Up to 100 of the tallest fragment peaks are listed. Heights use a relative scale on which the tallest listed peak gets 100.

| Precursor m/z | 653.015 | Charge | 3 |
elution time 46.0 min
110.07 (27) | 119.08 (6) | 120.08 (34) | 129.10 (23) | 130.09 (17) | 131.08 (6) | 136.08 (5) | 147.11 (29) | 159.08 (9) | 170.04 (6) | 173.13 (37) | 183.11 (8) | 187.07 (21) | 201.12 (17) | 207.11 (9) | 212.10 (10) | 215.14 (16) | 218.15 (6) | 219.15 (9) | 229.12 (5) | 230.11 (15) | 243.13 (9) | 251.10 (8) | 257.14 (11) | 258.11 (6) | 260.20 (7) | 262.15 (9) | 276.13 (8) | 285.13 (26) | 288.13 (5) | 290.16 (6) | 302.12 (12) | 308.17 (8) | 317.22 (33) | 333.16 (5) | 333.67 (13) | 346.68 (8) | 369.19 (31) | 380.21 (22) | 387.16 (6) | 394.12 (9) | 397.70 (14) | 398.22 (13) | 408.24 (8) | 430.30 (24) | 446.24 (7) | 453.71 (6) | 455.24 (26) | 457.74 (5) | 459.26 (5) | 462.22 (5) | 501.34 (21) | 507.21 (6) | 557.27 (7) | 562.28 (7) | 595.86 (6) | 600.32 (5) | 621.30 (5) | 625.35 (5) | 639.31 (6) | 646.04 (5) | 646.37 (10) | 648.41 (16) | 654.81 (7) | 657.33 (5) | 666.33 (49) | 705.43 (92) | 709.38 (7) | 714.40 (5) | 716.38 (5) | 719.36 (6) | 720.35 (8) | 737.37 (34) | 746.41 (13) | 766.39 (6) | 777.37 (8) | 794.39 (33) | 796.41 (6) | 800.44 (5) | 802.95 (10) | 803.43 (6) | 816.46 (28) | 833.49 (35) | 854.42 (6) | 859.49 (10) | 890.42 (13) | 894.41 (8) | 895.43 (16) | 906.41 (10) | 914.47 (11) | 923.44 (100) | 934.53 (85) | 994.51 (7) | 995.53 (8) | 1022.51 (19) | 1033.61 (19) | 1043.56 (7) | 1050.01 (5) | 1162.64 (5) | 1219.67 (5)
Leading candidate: HFLGPNAGEVTQGFALGIK at M+1
Confidence: strong, 90%
Could also be: none close
Theoretical neutral mass: 1955.0265 Da
Matched intensity: 74%
Source protein: Thioredoxin reductase 2, mitochondrial (TXNRD2, Q9NNW7)
Location: 464-482
Measured neutral mass: 1956.023 Da (M+1 peak)
Order not shown by the fragments: H1-F2, P5-N6
Peak labels: 147.11 y1 | 260.20 y2 | 317.22 y3 | 430.30 y4 | 501.34 y5 | 648.41 y6 | 705.43 y7 | 833.49 y8 | 934.53 y9 | 1033.61 y10 | 1162.64 y11 | 1219.67 y12 | 285.13 b2 | 398.22 b3 | 455.24 b4 | 666.33 b6 | 333.67 b6²⁺ | 737.37 b7 | 369.19 b7²⁺ | 794.39 b8 | 397.70 b8²⁺ | 923.44 b9 | 462.22 b9²⁺ | 1022.51 b10 | 562.28 b11²⁺ | 654.81 b13²⁺ | 129.10 y1-H2O | 130.09 y1-NH3 | 816.46 y8-NH3 | 459.26 y9-NH3²⁺ | 380.21 b3-H2O | 719.36 b7-H2O | 777.37 b8-NH3 | 906.41 b9-NH3 | 453.71 b9-NH3²⁺ | 257.14 a2 | 994.51 a10 | 159.08 internal GE-CO | 173.13 internal VT-CO | 183.11 internal VT-H2O | 187.07 internal GE | 201.12 internal VT | 212.10 internal PN | 229.12 internal EV | 230.11 internal TQ | 258.11 internal AGE | 276.13 internal GFA | 333.16 internal QGF | 110.07 imm. H | 120.08 imm. F

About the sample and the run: The sample originates from Homo sapiens. Spectra were acquired by HCD fragmentation.